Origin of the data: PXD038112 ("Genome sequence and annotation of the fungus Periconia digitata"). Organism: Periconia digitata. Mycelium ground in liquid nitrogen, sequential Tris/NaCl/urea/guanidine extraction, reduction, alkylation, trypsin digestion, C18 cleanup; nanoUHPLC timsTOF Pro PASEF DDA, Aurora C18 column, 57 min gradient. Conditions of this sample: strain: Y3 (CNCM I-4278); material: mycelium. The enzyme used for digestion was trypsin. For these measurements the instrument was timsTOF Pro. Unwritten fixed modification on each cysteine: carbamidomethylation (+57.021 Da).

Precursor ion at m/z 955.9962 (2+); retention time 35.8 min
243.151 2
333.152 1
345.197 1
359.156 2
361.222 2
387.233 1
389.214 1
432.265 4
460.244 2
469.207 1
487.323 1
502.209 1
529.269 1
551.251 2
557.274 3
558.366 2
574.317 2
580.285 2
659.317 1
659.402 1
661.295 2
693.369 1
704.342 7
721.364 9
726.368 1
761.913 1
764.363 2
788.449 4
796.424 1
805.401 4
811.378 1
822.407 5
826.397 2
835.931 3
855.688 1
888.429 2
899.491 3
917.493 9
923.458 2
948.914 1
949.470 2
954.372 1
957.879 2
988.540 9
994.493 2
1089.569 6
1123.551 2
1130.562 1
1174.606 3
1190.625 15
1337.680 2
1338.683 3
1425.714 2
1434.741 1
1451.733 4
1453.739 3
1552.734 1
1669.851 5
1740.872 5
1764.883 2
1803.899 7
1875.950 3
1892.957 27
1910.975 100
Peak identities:
487.323  y4
558.366  y5 +A
659.402  y6 +T
788.449  y7 +E
917.493  y8 +E
988.540  y9 +A
1089.569  y10 +T
1190.625  y11 +T
1337.680  y12 +F
1451.733  y13 +N
726.368  y13(2+)
1669.851  y15 +FA
1740.872  y16 +A
389.214  b4
721.364  b7 +ANF
822.407  b8 +T
923.458  b9 +T
994.493  b10 +A
1123.551  b11 +E
1552.734  b15
1764.883  b17 +VI
899.491  y8-H2O
557.274  b6-NH3
704.342  b7-NH3
805.401  b8-NH3
361.222  a4
693.369  a7
1910.975  parent
333.152  int FAN
Best candidate: GLAFANFTTAEETAQVIK (near certain, 99%)
PTMs: none
Error: -0.4 ppm
Explained intensity: 69%
Bond coverage: 15 of 17
Protein: R3H domain protein (PDIGIT_LOCUS6421, A0A9W4UBQ0)
Residues: 220-237